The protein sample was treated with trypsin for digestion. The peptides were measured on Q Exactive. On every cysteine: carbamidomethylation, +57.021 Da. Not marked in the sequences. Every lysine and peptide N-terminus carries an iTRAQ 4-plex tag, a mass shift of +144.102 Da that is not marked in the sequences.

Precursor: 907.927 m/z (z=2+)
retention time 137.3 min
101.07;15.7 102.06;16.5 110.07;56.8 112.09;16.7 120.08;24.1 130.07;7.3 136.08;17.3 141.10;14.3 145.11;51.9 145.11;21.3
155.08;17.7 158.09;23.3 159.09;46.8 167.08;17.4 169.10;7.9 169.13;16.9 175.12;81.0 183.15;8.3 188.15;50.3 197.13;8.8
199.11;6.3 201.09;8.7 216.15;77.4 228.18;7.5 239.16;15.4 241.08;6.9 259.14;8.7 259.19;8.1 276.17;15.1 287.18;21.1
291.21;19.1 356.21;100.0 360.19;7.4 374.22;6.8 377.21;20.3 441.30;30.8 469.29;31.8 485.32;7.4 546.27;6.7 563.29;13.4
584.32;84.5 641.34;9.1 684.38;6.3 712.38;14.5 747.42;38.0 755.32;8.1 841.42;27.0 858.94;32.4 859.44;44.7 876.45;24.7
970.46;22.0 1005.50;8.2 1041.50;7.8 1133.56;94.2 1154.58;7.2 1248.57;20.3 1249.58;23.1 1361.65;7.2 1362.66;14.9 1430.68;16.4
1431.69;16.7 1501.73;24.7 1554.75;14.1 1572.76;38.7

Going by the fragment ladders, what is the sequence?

Charge 2+ and m/z 907.927 put the neutral mass of the precursor at 1813.839 Da.

y series, reading in from the C-terminus, initial value water plus a proton (19.018):
y1 175.12: +156.10 = R
y2 276.17: +101.05 = T
y3 377.21: +101.04 = T
y4 563.29: +186.08 = W
y6 747.42: +184.13 = perhaps A + L/I (order unknown)
y7 876.45: +129.03 = E
y8 1005.50: +129.05 = E
y? 1133.56: +128.06 = perhaps Q, or A + G (order unknown)
y? 1248.57: +115.01 = D
Whole peptide (MH+) minus the last y ion: 566.28 = unidentified residues

The b series is read from the N-terminus and starts from a proton (1.007):
b1 216.15: +215.14 = A with the terminal +144.10
b2 287.18: +71.03 = A

Given the precursor mass, the b ion at 287.18 and the y ion at 1248.57 break bonds that are 280.10 apart: unidentified residues

Result: AA<gap 280.10>D<gap 128.06>EE<gap 184.13>WTTR, incomplete where a mass is shown.

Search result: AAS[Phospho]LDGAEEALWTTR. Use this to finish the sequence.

S[Phospho]L accounts for the 280.10 gap (calc. 280.082).
GA accounts for the 128.06 gap (calc. 128.059).
AL accounts for the 184.13 gap (calc. 184.121).
Calculated mass 1813.837 Da; observed 1813.839 Da.

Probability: 99%
Peaks accounted for:
mz,ion
102.06,E immonium
112.09,R-NH3 immonium
145.11,tag ion
158.09,y1-NH3
159.09,W immonium
175.12,y1
188.15,a1
201.09,internal-AE
216.15,b1
259.14,y2-NH3
259.19,a2
276.17,y2
287.18,b2
356.21,b3-H3PO4
360.19,y3-NH3
377.21,y3
469.29,b4-H3PO4
546.27,y4-NH3
563.29,y4
584.32,b5-H3PO4
641.34,b6-H3PO4
712.38,b7-H3PO4
747.42,y6
841.42,b8-H3PO4
858.94,p-H3PO4 2+
859.44,y7-NH3
876.45,y7
970.46,b9-H3PO4
1005.50,y8
1041.50,b10-H3PO4
1133.56,y10
1154.58,b11-H3PO4
1248.57,y11
1249.58,y11 M+1
1430.68,y13-H3PO4
1431.69,y13-H3PO4 M+1
1501.73,y14-H3PO4